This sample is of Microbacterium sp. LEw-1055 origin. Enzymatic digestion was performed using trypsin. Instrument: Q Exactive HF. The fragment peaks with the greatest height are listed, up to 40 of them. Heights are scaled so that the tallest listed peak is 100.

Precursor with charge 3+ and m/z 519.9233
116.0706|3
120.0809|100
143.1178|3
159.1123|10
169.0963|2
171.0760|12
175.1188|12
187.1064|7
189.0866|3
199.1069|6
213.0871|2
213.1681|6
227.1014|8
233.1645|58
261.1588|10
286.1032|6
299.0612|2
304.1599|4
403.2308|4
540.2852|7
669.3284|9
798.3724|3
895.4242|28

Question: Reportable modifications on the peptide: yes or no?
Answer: No.

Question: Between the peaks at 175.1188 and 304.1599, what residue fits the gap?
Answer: A gap of 129.0411 fits glutamate (E), residue mass 129.0426.

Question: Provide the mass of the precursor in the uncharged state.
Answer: That works out to 1556.748 Da: (m/z − 1.00728) × 3.

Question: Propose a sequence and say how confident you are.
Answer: FIVSTDPEEHVER, very strong

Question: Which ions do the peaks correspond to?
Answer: 175.1188 = y1 +R | 304.1599 = y2 +E | 403.2308 = y3 +V | 540.2852 = y4 +H | 669.3284 = y5 +E | 798.3724 = y6 +E | 895.4242 = y7 +P | 261.1588 = b2 +FI | 233.1645 = a2 | 159.1123 = internal-VS-CO | 169.0963 = internal-VS-H2O | 171.0760 = internal-ST-H2O | 187.1064 = internal-VS | 189.0866 = internal-ST | 199.1069 = internal-PE-CO | 213.0871 = internal-DP | 227.1014 = internal-PE | 120.0809 = imm(F)

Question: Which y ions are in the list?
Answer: y1, y2, y3, y4, y5, y6 and y7.